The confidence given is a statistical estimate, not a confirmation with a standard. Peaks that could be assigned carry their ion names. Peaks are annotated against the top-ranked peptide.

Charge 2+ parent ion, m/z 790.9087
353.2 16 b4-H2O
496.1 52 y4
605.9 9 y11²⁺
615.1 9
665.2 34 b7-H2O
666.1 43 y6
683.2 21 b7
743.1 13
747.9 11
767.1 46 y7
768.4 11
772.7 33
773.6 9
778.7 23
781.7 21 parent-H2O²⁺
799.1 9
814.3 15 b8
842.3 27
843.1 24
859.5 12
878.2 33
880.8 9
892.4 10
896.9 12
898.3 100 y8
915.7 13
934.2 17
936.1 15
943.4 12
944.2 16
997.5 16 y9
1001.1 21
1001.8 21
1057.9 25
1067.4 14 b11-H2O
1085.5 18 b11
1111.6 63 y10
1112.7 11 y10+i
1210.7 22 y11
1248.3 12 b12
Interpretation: ELGAVNVMTGIYTGR (high, 99%)
Molecular formula: C68H113N19O22S; Precursor error: +0.0 ppm; Share of listed intensity explained: 57%; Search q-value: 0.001; Observed mass: 1579.803 Da; Termini: one end was not made by the enzyme

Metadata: The enzyme used for digestion was trypsin. Measured on Orbitrap Fusion Lumos (CID). MS2 resolution: low (0.5 m/z tolerance).